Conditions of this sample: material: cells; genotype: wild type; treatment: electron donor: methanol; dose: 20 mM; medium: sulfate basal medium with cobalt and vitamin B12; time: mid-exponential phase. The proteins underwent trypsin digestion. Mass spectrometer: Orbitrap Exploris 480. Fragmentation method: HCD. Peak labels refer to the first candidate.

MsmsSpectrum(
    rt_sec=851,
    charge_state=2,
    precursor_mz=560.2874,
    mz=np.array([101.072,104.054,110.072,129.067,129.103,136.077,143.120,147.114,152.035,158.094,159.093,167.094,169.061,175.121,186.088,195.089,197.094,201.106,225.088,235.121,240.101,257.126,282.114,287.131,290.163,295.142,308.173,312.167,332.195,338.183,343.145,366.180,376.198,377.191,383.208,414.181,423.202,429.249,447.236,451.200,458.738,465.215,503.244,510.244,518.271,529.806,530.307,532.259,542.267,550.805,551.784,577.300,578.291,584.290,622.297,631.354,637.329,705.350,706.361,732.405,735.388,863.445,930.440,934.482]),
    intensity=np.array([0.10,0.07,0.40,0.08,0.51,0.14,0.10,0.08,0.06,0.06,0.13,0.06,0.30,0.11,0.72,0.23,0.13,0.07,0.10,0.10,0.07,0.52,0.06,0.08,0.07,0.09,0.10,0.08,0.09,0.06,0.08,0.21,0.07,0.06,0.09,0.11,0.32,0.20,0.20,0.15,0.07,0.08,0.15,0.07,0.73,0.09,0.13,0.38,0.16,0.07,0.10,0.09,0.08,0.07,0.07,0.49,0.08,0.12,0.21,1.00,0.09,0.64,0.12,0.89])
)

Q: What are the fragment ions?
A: y1 at 175.121, y3 at 376.198, y4 at 447.236, y5 at 518.271, y6 at 631.354, y7 at 732.405, y8 at 863.445, y9 at 934.482, b2 at 186.088, b3 at 257.126, y9-H2O^2 at 458.738, b2-NH3 at 169.061, b3-NH3 at 240.101, b6-H2O at 584.290, a2 at 158.094, imm(Q) at 101.072, imm(M) at 104.054

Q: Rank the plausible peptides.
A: GQAMTIAANSR [99%]

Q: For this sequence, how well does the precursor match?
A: The calculated m/z comes out at 560.2824, for an error of +8.9 ppm.

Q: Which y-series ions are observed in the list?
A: y1, y3, y4, y5, y6, y7, y8 and y9.

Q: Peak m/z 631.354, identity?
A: At m/z 631.354: y6, corresponding to the last 6 residues (IAANSR), charge 1+.

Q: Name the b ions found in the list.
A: b2 and b3.